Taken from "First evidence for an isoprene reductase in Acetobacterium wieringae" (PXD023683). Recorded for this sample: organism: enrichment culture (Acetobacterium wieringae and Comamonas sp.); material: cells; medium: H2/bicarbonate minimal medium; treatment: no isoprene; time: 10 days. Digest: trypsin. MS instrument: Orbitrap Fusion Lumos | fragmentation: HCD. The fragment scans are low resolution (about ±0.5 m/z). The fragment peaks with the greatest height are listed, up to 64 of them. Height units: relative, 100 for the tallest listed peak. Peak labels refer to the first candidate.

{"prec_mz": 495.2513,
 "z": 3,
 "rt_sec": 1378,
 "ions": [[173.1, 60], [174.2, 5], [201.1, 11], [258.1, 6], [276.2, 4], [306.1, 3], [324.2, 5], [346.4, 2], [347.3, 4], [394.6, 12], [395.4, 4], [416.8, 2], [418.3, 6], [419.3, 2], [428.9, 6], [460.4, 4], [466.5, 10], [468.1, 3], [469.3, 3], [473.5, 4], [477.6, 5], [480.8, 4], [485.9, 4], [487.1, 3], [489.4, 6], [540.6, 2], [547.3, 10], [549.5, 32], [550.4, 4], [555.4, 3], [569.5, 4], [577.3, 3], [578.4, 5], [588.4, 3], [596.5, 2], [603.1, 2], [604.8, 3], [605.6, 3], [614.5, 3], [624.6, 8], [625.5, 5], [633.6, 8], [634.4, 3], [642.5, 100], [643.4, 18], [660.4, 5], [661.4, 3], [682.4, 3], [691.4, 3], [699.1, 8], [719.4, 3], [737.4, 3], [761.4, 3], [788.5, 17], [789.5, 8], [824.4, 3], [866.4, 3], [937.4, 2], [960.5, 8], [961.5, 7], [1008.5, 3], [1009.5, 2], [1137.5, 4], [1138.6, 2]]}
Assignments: y12 2+ = 642.5, a2 = 173.1, y10 2+ = 549.5, y7 = 788.5, y7 2+ = 394.6, b2 = 201.1, y13 3+ = 466.5, y5 = 547.3, y13 2+ = 699.1, y7 M+1 = 789.5, y9 = 960.5, y4 = 418.3, y6 = 660.4, y9 2+ = 480.8, b11 = 1137.5, y3 = 347.3, y2 = 276.2, b8 = 824.4, b9 2+ = 469.3, b11 M+1 = 1138.6, y4 M+1 = 419.3, b9 = 937.4
Candidate: SLGEHGDKLEAAEK
P(correct): 99%
Also possible: n/a
PTMs: none; Chemical formula: C62H102N18O24; Precursor mass error: +0.4 ppm; Matched intensity: 64%; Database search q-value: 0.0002; Precursor neutral mass: 1482.732 Da